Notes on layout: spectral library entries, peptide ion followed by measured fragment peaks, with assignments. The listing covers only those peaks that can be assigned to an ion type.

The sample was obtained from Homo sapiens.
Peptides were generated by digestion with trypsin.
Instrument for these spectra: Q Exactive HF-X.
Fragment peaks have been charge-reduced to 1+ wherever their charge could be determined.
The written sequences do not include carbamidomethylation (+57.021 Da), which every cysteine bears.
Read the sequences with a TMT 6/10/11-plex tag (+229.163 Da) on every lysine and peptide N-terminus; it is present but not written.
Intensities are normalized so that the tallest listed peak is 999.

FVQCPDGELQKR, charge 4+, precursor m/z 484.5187
* mz 1171.666, int 535, ion y8
* mz 1074.613, int 225, ion y7
* mz 959.586, int 528, ion y6
* mz 773.522, int 100, ion y4
* mz 660.437, int 62, ion y3
* mz 643.410, int 159, ion y3-NH3
* mz 604.367, int 324, ion b3
* mz 515.352, int 193, ion y2-NH3
* mz 476.309, int 462, ion b2
* mz 448.313, int 107, ion a2
* mz 377.240, int 460, ion b1
* mz 349.245, int 98, ion a1
* mz 230.171, int 999, ion whole tag
* mz 175.119, int 515, ion y1
* mz 158.093, int 77, ion y1-NH3
* mz 133.043, int 253, ion Imm-C(cam)
* mz 120.081, int 544, ion Imm-F
* mz 112.087, int 101, ion Imm-R-NH3
* mz 101.071, int 168, ion Imm-Q
Probability correct: 0.99